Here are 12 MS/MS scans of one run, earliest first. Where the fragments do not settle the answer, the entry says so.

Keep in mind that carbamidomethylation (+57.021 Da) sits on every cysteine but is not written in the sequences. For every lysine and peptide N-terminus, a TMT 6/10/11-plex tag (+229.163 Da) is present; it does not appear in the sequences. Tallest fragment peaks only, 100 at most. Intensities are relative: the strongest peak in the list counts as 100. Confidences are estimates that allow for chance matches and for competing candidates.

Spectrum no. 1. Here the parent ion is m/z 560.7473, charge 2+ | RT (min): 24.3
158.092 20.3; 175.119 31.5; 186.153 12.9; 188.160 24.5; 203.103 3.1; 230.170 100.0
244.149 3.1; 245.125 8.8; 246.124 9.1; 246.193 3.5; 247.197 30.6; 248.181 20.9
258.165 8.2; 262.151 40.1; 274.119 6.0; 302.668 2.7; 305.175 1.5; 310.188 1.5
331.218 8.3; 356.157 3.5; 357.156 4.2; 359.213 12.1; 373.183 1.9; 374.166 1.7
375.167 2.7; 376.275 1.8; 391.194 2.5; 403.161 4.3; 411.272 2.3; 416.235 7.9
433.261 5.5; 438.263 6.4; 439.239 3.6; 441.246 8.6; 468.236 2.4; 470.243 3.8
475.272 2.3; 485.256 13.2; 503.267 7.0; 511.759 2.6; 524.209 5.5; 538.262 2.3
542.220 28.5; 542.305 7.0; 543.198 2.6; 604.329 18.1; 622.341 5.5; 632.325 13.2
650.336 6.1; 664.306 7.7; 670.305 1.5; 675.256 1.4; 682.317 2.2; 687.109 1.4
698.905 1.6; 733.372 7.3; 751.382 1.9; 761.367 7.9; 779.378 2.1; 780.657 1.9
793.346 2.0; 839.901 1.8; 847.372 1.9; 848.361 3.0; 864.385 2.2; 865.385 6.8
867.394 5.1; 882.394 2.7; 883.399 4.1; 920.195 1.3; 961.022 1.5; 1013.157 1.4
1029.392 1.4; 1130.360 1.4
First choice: EGS[Phospho]FESR
Estimated confidence: secure
Competing matches: -
Precursor error: -0.0 ppm
Intensity explained: 47%
Stretches of unproven order: none
Ions assigned: 175.119 (y1 +R); 262.151 (y2 +S); 391.194 (y3 +E); 538.262 (y4 +F); 359.213 (b1 +E); 416.235 (b2 +G); 158.092 (y1-NH3); 245.125 (y2-NH3); 373.183 (y3-H2O); 374.166 (y3-NH3); 664.306 (y6-H3PO4); 485.256 (b3-H3PO4); 632.325 (b4-H3PO4); 761.367 (b5-H3PO4); 331.218 (a1); 511.759 (precursor-H3PO4 2+); 230.170 (tag ion)

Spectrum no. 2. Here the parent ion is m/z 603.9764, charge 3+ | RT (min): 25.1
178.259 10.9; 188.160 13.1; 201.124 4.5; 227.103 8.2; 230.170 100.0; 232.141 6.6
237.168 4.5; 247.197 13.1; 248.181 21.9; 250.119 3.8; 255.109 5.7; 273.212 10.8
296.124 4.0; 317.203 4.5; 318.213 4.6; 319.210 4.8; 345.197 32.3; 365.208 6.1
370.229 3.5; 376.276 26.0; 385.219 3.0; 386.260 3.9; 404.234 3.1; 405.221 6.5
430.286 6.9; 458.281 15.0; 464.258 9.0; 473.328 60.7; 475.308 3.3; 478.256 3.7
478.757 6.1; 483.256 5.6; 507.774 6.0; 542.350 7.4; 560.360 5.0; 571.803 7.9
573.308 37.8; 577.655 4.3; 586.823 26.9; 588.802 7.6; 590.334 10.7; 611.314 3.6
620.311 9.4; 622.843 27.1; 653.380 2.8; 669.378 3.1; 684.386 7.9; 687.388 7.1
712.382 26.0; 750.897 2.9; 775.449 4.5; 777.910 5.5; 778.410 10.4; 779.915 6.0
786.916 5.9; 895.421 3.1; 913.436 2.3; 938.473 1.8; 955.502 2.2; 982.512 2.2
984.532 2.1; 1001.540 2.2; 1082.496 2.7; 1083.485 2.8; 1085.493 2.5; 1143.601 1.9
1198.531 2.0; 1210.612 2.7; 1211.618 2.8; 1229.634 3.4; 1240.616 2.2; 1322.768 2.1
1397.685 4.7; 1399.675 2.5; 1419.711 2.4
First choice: DLDRPES[Phospho]QSPK
Estimated confidence: favoured
Competing matches: DLDRPESQS[Phospho]PK (outside chance)
Ions assigned under the best match: 376.276 (y1 +K); 473.328 (y2 +P); 237.168 (y2 2+); 560.360 (y3 +S); 345.197 (b1 +D); 458.281 (b2 +L); 573.308 (b3 +D); 365.208 (b4 2+ +R); 955.502 (b6 +PE); 478.256 (b6 2+); 542.350 (y3-H2O); 712.382 (b4-NH3); 405.221 (b5-NH3 2+); 938.473 (b6-NH3); 620.311 (b9-H3PO4 2+); 317.203 (a1); 430.286 (a2); 385.219 (internal LDR); 230.170 (tag ion)

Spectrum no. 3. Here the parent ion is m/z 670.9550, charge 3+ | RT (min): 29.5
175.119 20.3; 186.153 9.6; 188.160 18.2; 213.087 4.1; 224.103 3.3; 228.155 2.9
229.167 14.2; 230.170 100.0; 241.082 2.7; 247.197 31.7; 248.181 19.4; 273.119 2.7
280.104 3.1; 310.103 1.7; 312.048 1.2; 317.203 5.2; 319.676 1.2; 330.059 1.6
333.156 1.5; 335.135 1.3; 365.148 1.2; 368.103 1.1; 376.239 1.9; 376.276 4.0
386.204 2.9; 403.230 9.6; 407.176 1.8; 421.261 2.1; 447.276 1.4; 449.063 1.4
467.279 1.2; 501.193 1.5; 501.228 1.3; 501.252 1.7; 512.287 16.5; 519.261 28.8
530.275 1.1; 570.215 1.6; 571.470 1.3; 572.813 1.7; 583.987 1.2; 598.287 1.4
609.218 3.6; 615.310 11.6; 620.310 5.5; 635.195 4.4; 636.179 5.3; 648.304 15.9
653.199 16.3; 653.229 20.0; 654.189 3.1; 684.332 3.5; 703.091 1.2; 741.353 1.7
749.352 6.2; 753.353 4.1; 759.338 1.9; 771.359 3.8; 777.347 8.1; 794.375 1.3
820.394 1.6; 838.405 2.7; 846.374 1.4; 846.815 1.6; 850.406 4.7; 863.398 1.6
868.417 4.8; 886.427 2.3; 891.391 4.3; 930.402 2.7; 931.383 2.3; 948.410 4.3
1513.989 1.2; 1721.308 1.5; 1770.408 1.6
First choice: SSDEENGPPSS[Phospho]PDLDR
Estimated confidence: probable
Competing matches: SSDEENGPPS[Phospho]SPDLDR (outside chance)
Precursor error: +0.7 ppm
Intensity explained: 52%
Stretches of unproven order: S2-D3, P8-S11, P12-D13, L14-D15
Ions assigned under the best match: 175.119 (y1 +R); 403.230 (y3 +LD); 615.310 (y5 +PD); 317.203 (b1 +S); 519.261 (b3 +SD); 648.304 (b4 +E); 777.347 (b5 +E); 891.391 (b6 +N); 948.410 (b7 +G); 273.119 (y2-NH3); 386.204 (y3-NH3); 501.228 (y4-NH3); 598.287 (y5-NH3); 684.332 (y6-H3PO4); 771.359 (y7-H3PO4); 868.417 (y8-H3PO4); 501.252 (b3-H2O); 759.338 (b5-H2O); 930.402 (b7-H2O); 931.383 (b7-NH3); 376.239 (a2); 620.310 (a4); 749.352 (a5); 863.398 (a6); 230.170 (tag ion)

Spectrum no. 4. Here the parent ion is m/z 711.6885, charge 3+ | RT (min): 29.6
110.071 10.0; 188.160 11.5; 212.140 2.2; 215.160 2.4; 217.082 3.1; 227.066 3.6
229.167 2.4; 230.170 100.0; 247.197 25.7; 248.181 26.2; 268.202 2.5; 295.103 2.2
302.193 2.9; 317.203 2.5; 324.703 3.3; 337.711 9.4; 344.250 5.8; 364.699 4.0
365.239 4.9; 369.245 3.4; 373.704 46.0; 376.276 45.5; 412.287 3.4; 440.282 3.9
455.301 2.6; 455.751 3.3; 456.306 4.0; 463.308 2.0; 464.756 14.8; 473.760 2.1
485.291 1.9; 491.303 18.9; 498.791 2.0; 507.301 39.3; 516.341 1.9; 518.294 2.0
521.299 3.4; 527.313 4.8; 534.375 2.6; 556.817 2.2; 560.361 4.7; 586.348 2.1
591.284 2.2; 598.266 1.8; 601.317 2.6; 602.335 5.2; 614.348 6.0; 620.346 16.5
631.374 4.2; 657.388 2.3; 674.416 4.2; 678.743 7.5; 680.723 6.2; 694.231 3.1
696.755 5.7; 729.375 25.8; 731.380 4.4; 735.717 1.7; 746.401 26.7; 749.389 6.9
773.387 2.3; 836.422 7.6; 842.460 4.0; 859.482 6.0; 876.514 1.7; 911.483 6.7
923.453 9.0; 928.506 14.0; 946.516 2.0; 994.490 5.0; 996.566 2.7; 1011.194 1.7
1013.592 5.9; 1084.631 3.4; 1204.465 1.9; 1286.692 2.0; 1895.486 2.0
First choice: RASSDLS[Phospho]IASSEEDK
Estimated confidence: secure
Competing matches: -
Precursor error: +1.5 ppm
Intensity explained: 60%
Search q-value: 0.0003
Stretches of unproven order: R1-S4, S7-I8
Ions assigned: 376.276 (y1 +K); 491.303 (y2 +D); 620.346 (y3 +E); 749.389 (y4 +E); 836.422 (y5 +S); 923.453 (y6 +S); 994.490 (y7 +A); 631.374 (b4); 746.401 (b5 +D); 373.704 (b5 2+); 859.482 (b6 +L); 602.335 (y3-H2O); 731.380 (y4-H2O); 440.282 (b2-NH3); 527.313 (b3-NH3); 614.348 (b4-NH3); 729.375 (b5-NH3); 364.699 (b5-H2O 2+); 842.460 (b6-NH3); 928.506 (b7-H3PO4); 464.756 (b7-H3PO4 2+); 521.299 (b8-H3PO4 2+); 556.817 (b9-H3PO4 2+); 1286.692 (b11-H3PO4); 516.341 (a3); 217.082 (internal SE); 230.170 (tag ion)

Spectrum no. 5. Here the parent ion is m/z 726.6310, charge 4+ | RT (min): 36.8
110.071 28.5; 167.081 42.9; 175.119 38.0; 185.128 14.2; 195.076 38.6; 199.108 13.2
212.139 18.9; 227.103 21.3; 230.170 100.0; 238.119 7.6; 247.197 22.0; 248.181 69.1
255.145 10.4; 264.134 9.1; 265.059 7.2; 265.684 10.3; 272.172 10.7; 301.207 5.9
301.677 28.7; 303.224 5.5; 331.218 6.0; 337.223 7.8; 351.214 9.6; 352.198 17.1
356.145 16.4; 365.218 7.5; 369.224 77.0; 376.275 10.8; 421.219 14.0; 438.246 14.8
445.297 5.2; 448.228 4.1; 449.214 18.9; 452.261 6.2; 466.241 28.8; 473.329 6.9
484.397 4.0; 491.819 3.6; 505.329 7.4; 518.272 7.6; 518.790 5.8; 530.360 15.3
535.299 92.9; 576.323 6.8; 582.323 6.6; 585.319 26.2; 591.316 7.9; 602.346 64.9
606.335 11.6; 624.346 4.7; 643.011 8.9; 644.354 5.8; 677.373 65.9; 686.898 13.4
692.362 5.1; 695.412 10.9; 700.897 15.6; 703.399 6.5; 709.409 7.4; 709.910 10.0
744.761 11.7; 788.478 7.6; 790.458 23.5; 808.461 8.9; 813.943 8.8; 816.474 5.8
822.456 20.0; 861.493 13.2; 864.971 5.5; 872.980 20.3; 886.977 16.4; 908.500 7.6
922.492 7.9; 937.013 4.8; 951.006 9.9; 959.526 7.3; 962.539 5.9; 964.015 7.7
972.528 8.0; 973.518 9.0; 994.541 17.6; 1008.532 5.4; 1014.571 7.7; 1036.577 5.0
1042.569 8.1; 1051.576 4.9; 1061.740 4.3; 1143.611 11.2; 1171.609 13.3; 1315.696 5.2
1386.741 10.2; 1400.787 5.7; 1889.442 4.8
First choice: TRDPTPRPPGLPEEATALAAPS[Phospho]PPR
Estimated confidence: secure
Competing matches: -
Precursor error: +1.5 ppm
Intensity explained: 57%
Stretches of unproven order: R2-D3, P4-L11, P12-E13, T16-A17, L18-S22
Ions assigned: 175.119 (y1 +R); 272.172 (y2 +P); 369.224 (y3 +P); 331.218 (b1 +T); 602.346 (b3 +RD); 301.677 (b3 2+); 709.409 (b11 2+); 822.456 (b13 2+ +PE); 886.977 (b14 2+ +E); 922.492 (b15 2+ +A); 1008.532 (b17 2+ +TA); 255.145 (y2-NH3); 351.214 (y3-H2O); 352.198 (y3-NH3); 438.246 (y4-H3PO4); 535.299 (y5-H3PO4); 606.335 (y6-H3PO4); 677.373 (y7-H3PO4); 790.458 (y8-H3PO4); 861.493 (y9-H3PO4); 962.539 (y10-H3PO4); 585.319 (b3-NH3); 1036.577 (b7-NH3); 518.790 (b7-NH3 2+); 644.354 (b10-NH3 2+); 1400.787 (b11-NH3); 700.897 (b11-NH3 2+); 813.943 (b13-NH3 2+); 964.015 (b16-H2O 2+); 303.224 (a1); 185.128 (internal AL); 199.108 (internal PT); 227.103 (internal PE); 265.059 (internal PS[Phospho]); 356.145 (internal PEE); 365.218 (internal PPGL); 452.261 (internal PTPR); 591.316 (internal PPGLPE); 230.170 (tag ion); 709.910 (b11 2+ 13C)

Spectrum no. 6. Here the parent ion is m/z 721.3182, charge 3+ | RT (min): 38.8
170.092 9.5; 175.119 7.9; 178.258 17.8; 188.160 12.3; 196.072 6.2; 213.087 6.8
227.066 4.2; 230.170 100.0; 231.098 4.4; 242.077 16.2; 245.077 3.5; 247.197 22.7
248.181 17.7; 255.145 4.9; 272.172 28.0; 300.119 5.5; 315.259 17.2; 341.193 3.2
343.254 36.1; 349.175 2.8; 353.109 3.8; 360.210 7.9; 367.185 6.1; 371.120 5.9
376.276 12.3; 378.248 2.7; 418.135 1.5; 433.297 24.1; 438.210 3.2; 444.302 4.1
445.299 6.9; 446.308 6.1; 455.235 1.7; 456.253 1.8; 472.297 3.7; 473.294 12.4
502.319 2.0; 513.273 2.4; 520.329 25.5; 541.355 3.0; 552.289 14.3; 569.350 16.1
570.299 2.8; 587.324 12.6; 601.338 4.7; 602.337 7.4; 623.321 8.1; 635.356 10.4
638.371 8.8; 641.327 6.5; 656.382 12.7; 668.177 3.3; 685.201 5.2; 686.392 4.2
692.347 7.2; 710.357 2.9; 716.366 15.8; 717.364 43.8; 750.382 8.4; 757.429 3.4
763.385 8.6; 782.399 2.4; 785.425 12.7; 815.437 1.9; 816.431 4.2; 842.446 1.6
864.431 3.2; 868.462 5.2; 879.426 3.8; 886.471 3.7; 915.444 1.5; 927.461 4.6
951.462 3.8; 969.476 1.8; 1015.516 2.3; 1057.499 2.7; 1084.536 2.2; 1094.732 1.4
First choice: IPESETES[Phospho]TASAPNS[Phospho]PR
Estimated confidence: favoured
Competing matches: IPESETEST[Phospho]ASAPNS[Phospho]PR (outside chance)
Ions assigned under the best match: 175.119 (y1 +R); 272.172 (y2 +P); 343.254 (b1 +I); 569.350 (b3 +PE); 656.382 (b4 +S); 785.425 (b5 +E); 886.471 (b6 +T); 1015.516 (b7 +E); 255.145 (y2-NH3); 341.193 (y3-H3PO4); 455.235 (y4-H3PO4); 552.289 (y5-H3PO4); 623.321 (y6-H3PO4); 710.357 (y7-H3PO4); 638.371 (b4-H2O); 868.462 (b6-H2O); 1084.536 (b8-H3PO4); 315.259 (a1); 541.355 (a3); 757.429 (a5); 230.170 (tag ion)

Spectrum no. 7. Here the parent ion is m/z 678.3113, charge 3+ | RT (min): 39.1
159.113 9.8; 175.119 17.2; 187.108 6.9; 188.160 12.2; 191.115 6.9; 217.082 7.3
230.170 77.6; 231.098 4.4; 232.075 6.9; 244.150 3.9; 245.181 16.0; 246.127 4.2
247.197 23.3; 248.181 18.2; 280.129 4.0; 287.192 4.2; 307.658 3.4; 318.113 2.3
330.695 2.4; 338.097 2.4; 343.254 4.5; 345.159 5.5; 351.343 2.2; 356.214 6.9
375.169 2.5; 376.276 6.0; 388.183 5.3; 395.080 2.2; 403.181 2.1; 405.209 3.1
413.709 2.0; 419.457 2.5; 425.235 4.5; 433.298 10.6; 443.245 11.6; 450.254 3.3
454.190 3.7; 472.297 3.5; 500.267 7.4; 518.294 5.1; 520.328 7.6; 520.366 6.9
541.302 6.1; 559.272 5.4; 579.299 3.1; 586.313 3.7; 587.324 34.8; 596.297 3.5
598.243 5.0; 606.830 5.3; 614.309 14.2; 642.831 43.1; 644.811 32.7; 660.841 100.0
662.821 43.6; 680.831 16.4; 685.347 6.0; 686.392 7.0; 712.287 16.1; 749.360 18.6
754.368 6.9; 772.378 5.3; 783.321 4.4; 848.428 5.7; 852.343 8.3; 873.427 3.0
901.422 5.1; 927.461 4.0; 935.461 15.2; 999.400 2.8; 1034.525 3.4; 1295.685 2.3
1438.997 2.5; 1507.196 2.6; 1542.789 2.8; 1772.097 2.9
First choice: GS[Phospho]SGNASEVSVACLTER
Estimated confidence: probable
Competing matches: -
Precursor error: -0.7 ppm
Intensity explained: 33%
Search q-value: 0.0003
Stretches of unproven order: S3-G4, S7-E8, A12-C13, T15-E16
Ions assigned: 175.119 (y1 +R); 405.209 (y3 +TE); 518.294 (y4 +L); 749.360 (y6 +AC); 848.428 (y7 +V); 935.461 (y8 +S); 1034.525 (y9 +V); 287.192 (b1 +G); 454.190 (b2 +S[Phospho]); 598.243 (b4 +SG); 712.287 (b5 +N); 783.321 (b6 +A); 999.400 (b8 +SE); 388.183 (y3-NH3); 356.214 (b2-H3PO4); 443.245 (b3-H3PO4); 500.267 (b4-H3PO4); 614.309 (b5-H3PO4); 685.347 (b6-H3PO4); 772.378 (b7-H3PO4); 852.343 (b7-H2O); 901.422 (b8-H3PO4); 345.159 (internal ACL); 375.169 (internal CLT); 403.181 (internal SEVS); 230.170 (tag ion)

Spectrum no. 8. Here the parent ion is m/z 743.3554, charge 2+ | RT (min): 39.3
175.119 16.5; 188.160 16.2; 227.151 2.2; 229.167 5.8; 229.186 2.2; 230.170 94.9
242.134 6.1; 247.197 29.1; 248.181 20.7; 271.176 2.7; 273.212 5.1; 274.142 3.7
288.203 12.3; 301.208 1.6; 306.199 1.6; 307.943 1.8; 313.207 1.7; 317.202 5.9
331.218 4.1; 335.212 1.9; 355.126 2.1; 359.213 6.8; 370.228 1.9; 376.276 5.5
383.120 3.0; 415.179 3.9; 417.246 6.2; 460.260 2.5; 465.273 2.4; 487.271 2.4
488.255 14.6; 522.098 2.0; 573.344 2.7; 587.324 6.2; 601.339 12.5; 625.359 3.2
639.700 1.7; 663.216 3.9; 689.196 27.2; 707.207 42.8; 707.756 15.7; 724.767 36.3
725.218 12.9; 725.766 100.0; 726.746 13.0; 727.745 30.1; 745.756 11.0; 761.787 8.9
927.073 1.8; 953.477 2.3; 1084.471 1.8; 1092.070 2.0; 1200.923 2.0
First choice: EELVS[Phospho]SDELR
Estimated confidence: uncertain
Competing matches: EELVSS[Phospho]DELR (outside chance)
Ions assigned under the best match: 175.119 (y1 +R); 288.203 (y2 +L); 417.246 (y3 +E); 359.213 (b1 +E); 488.255 (b2 +E); 601.339 (b3 +L); 271.176 (y2-NH3); 331.218 (a1); 460.260 (a2); 573.344 (a3); 230.170 (tag ion)

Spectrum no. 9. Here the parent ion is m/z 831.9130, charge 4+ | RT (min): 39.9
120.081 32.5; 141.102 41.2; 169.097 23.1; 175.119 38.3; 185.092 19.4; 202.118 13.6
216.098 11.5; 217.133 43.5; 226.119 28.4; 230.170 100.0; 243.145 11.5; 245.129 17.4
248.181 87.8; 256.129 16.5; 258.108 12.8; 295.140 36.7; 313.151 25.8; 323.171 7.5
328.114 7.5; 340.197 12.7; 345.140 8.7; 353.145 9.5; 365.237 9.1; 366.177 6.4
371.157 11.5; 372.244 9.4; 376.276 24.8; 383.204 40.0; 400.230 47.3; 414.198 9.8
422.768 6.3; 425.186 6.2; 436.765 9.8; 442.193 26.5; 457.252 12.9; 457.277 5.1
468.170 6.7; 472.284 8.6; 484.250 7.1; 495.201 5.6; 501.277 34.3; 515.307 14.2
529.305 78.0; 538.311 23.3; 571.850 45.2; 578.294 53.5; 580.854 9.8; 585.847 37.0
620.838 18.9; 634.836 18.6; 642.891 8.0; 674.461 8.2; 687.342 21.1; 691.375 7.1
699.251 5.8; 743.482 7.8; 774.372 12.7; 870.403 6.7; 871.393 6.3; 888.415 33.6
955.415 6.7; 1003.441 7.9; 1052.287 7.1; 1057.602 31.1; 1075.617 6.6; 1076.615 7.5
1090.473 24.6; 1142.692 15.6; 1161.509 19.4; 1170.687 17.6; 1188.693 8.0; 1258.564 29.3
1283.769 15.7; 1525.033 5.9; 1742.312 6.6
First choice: SKS[Phospho]EANLIPSQEPFPASDNSGETPQR
Estimated confidence: probable
Competing matches: S[Phospho]KSEANLIPSQEPFPASDNSGETPQR (outside chance)
Precursor error: +4.6 ppm
Intensity explained: 72%
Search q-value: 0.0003
Stretches of unproven order: S1-K2, S3-N6, P9-F14, G21-E22, P24-Q25
Ions assigned under the best match: 175.119 (y1 +R); 400.230 (y3 +PQ); 501.277 (y4 +T); 687.342 (y6 +GE); 774.372 (y7 +S); 888.415 (y8 +N); 1003.441 (y9 +D); 1090.473 (y10 +S); 1161.509 (y11 +A); 1258.564 (y12 +P); 674.461 (b2 +SK); 578.294 (b6 2+); 634.836 (b7 2+ +L); 691.375 (b8 2+ +I); 383.204 (y3-NH3); 484.250 (y4-NH3); 870.403 (y8-H2O); 871.393 (y8-NH3); 743.482 (b3-H3PO4); 372.244 (b3-H3PO4 2+); 436.765 (b4-H3PO4 2+); 472.284 (b5-H3PO4 2+); 1057.602 (b6-H3PO4); 529.305 (b6-H3PO4 2+); 1170.687 (b7-H3PO4); 585.847 (b7-H3PO4 2+); 1283.769 (b8-H3PO4); 141.102 (internal PA-CO); 169.097 (internal PA); 185.092 (internal PS); 216.098 (internal SQ); 217.133 (internal PF-CO); 226.119 (internal PQ); 245.129 (internal PF); 256.129 (internal PAS); 258.108 (internal QE); 295.140 (internal PSQ-H2O); 313.151 (internal PSQ); 345.140 (internal SQE); 371.157 (internal PASD); 442.193 (internal PSQE); 120.081 (F immonium); 230.170 (tag ion)

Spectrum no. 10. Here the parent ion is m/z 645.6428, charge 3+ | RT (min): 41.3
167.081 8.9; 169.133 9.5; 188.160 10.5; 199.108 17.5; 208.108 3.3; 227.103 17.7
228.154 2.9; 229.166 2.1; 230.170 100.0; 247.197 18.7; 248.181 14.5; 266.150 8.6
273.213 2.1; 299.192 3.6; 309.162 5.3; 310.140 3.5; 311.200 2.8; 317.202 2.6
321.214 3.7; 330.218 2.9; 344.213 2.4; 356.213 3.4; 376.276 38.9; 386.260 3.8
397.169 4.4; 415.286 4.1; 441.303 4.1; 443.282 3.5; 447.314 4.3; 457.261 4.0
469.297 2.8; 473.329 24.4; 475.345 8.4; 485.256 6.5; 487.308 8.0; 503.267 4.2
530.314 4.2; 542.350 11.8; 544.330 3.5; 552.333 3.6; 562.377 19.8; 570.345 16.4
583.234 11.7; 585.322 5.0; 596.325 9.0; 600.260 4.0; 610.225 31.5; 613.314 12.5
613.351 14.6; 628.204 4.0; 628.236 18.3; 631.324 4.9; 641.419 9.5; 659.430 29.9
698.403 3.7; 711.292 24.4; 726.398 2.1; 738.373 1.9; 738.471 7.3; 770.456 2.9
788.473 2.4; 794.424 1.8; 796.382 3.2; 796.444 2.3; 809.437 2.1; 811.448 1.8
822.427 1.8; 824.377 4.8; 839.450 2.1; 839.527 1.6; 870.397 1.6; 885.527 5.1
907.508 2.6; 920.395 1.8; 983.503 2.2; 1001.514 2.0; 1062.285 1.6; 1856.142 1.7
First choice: S[Phospho]GEQITSSPVS[Phospho]PK
Estimated confidence: probable
Competing matches: -
Precursor error: -7.2 ppm
Intensity explained: 41%
Stretches of unproven order: G2-E3, T6-S11
Ions assigned: 376.276 (y1 +K); 473.329 (y2 +P); 397.169 (b1 +S[Phospho]); 583.234 (b3 +GE); 711.292 (b4 +Q); 824.377 (b5 +I); 542.350 (y3-H3PO4); 641.419 (y4-H3PO4); 321.214 (y4-H3PO4 2+); 738.471 (y5-H3PO4); 356.213 (b2-H3PO4); 485.256 (b3-H3PO4); 613.314 (b4-H3PO4); 726.398 (b5-H3PO4); 1001.514 (b8-H3PO4); 796.382 (a5); 230.170 (tag ion)

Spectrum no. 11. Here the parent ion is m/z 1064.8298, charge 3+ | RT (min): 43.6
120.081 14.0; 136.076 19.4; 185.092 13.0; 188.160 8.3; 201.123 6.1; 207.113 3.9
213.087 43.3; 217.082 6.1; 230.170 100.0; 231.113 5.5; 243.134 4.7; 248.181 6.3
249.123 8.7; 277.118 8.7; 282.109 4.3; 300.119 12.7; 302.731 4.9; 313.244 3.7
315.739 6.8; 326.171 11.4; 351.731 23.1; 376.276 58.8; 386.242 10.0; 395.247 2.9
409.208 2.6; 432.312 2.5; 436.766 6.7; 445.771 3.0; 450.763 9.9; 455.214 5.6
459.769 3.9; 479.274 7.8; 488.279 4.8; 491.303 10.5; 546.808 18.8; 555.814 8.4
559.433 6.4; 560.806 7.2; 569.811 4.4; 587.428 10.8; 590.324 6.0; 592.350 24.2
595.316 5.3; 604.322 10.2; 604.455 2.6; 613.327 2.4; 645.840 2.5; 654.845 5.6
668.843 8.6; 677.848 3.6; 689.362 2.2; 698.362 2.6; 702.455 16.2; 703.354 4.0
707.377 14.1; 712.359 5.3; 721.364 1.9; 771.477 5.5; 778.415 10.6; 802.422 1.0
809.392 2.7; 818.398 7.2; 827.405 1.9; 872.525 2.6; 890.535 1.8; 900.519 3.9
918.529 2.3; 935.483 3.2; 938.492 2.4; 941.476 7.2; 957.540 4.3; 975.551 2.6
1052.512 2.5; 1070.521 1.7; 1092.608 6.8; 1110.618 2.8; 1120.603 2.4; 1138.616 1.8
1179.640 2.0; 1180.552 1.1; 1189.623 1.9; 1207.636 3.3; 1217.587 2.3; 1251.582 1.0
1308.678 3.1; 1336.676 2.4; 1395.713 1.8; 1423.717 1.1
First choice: KDSEGYS[Phospho]ESPDLEFEYADTDK
Estimated confidence: favoured
Competing matches: KDSEGYSES[Phospho]PDLEFEYADTDK (outside chance); KDS[Phospho]EGYSESPDLEFEYADTDK (outside chance)
Ions assigned under the best match: 376.276 (y1 +K); 491.303 (y2 +D); 592.350 (y3 +T); 707.377 (y4 +D); 778.415 (y5 +A); 941.476 (y6 +Y); 1070.521 (y7 +E); 1217.587 (y8 +F); 587.428 (b1 +K); 702.455 (b2 +D); 351.731 (b2 2+); 395.247 (b3 2+ +S); 918.529 (b4 +E); 459.769 (b4 2+); 975.551 (b5 +G); 488.279 (b5 2+); 1138.616 (b6 +Y); 569.811 (b6 2+); 689.362 (y4-H2O); 1052.512 (y7-H2O); 771.477 (b3-H2O); 386.242 (b3-H2O 2+); 900.519 (b4-H2O); 450.763 (b4-H2O 2+); 957.540 (b5-H2O); 479.274 (b5-H2O 2+); 1120.603 (b6-H2O); 560.806 (b6-H2O 2+); 1207.636 (b7-H3PO4); 604.322 (b7-H3PO4 2+); 1336.676 (b8-H3PO4); 668.843 (b8-H3PO4 2+); 1423.717 (b9-H3PO4); 712.359 (b9-H3PO4 2+); 818.398 (b11-H3PO4 2+); 559.433 (a1); 890.535 (a4); 1110.618 (a6); 185.092 (internal SP); 213.087 (internal PD); 217.082 (internal SE); 243.134 (internal LE); 249.123 (internal EF-CO); 277.118 (internal EF); 282.109 (internal SPD-H2O); 300.119 (internal SPD); 326.171 (internal PDL); 455.214 (internal PDLE); 120.081 (F immonium); 136.076 (Y immonium); 230.170 (tag ion)

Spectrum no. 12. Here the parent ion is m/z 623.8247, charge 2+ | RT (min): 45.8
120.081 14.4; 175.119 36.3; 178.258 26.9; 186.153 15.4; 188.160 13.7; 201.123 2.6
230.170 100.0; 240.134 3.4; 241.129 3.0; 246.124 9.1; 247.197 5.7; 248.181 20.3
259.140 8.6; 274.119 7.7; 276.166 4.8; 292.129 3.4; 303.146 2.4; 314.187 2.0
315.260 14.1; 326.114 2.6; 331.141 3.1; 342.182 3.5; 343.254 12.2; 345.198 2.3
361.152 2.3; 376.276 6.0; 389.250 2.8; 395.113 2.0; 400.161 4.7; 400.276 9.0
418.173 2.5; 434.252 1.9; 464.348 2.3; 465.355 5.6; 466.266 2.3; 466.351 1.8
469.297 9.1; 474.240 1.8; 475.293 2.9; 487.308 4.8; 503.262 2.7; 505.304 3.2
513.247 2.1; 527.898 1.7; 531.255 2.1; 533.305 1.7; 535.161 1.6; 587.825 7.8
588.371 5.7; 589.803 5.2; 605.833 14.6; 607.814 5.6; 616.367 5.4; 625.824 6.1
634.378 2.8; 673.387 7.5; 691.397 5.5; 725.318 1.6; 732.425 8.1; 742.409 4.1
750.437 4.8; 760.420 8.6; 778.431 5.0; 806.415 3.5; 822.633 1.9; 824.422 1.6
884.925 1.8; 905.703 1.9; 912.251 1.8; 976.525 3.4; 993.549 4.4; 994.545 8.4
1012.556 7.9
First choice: LGSFGS[Phospho]ITR
Estimated confidence: uncertain
Competing matches: LGS[Phospho]FGSITR (outside chance)
Ions assigned under the best match: 175.119 (y1 +R); 276.166 (y2 +T); 389.250 (y3 +I); 343.254 (b1 +L); 400.276 (b2 +G); 487.308 (b3 +S); 634.378 (b4 +F); 691.397 (b5 +G); 259.140 (y2-NH3); 806.415 (y8-H3PO4); 469.297 (b3-H2O); 616.367 (b4-H2O); 673.387 (b5-H2O); 760.420 (b6-H3PO4); 315.260 (a1); 274.119 (internal GSF-H2O); 292.129 (internal GSF); 120.081 (F immonium); 230.170 (tag ion)

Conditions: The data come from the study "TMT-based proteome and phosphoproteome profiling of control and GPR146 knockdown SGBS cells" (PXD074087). The biological source of the sample is Homo sapiens. Conditions of this sample: strain: SGBS; material: preadipocyte cells; extract: TiO2-enriched phosphopeptides; multiplexed conditions: control and GPR146 knockdown, 3 replicates each. Enzymatic digestion was performed using trypsin. MS/MS on Orbitrap Fusion Lumos, fragmentation by HCD.